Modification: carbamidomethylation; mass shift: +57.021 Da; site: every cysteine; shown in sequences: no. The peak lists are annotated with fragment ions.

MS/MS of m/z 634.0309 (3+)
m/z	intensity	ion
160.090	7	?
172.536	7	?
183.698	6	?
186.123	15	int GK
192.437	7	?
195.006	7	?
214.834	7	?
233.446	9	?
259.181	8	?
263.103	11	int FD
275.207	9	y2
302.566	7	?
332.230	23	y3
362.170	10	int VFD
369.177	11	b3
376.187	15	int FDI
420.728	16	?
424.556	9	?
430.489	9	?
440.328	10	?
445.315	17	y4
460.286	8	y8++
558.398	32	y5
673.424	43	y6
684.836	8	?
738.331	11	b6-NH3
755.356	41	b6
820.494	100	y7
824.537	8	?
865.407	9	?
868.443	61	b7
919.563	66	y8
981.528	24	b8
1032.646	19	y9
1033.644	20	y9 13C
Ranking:
- [+26.0157]-NDLEKEIIVFDILGKK, fairly confident
Precursor error: -0.4 ppm; Intensity explained: 80%; Cleavages seen: 10 of 15; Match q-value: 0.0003; Protein: Secretion system C-terminal sorting domain-containing protein (Fjoh_0547, A5FMH8); Location: 58-73; Taxon: Flavobacterium johnsoniae; Measured neutral mass: 1899.071 Da

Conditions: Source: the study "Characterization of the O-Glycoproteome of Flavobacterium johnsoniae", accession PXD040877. Sample species: Flavobacterium johnsoniae UW101. Conditions of this sample: strain: UW101; extract: SDS-PAGE gel bands, trypsin digest. Digested with trypsin. Instrument for these spectra: Orbitrap Fusion Lumos.